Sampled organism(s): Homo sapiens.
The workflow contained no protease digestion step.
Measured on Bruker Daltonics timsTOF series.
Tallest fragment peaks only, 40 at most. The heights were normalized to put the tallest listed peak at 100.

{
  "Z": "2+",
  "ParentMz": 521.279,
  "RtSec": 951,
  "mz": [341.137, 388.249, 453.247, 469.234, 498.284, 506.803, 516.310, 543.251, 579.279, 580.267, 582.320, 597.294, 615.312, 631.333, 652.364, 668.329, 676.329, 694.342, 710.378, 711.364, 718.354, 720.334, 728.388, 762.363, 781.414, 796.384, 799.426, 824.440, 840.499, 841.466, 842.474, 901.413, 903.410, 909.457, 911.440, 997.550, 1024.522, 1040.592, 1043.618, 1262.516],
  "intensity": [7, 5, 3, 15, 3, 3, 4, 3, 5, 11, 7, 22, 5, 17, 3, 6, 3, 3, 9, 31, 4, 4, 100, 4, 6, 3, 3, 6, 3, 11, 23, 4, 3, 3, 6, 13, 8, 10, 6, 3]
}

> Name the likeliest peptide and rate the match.
AELPDQKQL
Confidence: almost certain, 99%
Other contenders: none found

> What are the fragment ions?
y3 +KQL (388.249), y4 +Q (516.310), y5 +D (631.333), y6 +P (728.388), y7 +L (841.466), y6-18 (710.378), y6-17 (711.364), y7-17 (824.440), PDQ internal (341.137), PDQK internal (469.234), PDQKQ internal (597.294)

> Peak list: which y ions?
y3, y4, y5, y6 and y7.